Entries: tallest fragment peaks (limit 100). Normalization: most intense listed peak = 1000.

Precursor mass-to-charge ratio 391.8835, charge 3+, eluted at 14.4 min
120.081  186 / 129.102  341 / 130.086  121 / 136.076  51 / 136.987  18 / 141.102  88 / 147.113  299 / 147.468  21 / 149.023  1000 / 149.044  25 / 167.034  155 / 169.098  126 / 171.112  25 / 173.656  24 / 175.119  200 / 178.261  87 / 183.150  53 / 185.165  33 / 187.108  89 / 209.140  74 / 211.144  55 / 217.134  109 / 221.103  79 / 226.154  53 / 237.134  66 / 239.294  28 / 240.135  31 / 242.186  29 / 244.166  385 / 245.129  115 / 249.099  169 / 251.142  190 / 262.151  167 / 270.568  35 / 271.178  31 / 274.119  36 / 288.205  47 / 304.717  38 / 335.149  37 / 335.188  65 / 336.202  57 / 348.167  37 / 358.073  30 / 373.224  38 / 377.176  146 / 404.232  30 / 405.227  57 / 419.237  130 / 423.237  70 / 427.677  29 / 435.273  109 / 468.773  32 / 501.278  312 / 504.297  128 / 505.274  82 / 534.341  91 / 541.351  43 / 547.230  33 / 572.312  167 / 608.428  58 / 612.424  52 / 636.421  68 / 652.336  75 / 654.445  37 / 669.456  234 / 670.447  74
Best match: HVVSVFKDSR [99%]
Modified residues: none
Elemental formula: C52H84N16O15
Monoisotopic mass: 1172.6302 Da
Precursor error: -1.3 ppm
Matched intensity: 20%
Protein: Protein furry homolog (Fry, E9Q8I9)
Protein positions: 1832-1841
Taxon: Mus musculus
Order not shown by the fragments: H1-V2
Fragment assignments: [(120.08, "immonium F"), (175.12, "y1+"), (209.14, "a2+"), (237.13, "b2+"), (262.15, "y2+"), (335.19, "b6++"), (336.20, "b3+"), (377.18, "y3+"), (405.23, "b4-H2O+"), (423.24, "b4+"), (504.30, "b5-H2O+"), (505.27, "y4+"), (652.34, "y5+")]

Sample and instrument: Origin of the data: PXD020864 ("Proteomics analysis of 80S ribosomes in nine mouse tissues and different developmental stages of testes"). Sample organism: Mus musculus. Sample details: material: brain; time: adult; extract: 80S ribosome (monosome) proteins. The sample was digested using trypsin. Tandem mass spectra were obtained on Orbitrap Fusion Lumos by means of HCD fragmentation.